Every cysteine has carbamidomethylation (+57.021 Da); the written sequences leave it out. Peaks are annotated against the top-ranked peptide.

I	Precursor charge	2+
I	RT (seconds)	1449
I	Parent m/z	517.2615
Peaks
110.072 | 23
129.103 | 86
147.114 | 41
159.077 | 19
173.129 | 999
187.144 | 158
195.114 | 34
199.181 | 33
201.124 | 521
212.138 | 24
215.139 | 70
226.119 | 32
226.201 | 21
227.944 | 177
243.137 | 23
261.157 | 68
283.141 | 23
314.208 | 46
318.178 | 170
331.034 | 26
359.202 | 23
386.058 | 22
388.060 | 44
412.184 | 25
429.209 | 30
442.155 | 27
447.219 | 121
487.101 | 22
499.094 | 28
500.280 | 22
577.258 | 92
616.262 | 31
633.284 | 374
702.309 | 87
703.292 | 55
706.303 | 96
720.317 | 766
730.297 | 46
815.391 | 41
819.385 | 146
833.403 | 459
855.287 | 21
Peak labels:
147.114 y1
261.157 y2
318.178 y3
447.219 y4
633.284 y6
720.317 y7
833.403 y8
201.124 b2
314.208 b3
129.103 y1-H2O
429.209 y4-H2O
616.262 y6-NH3
702.309 y7-H2O
703.292 y7-NH3
815.391 y8-H2O
173.129 a2
Peptide: SLLSN[Deamidated]AEGNK [0.85]
Modifications: deamidation on N5
Error: -0.3 ppm
Matched intensity: 75%
Cleavages seen: 7 of 9
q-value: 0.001

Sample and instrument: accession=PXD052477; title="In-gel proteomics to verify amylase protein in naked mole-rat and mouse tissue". Species in the dataset: Mus musculus and Heterocephalus glaber. Sample conditions: extract: in-gel tryptic digest. Protein digestion was performed with trypsin. Spectra were acquired by HCD fragmentation; the instrument was Orbitrap Exploris 480.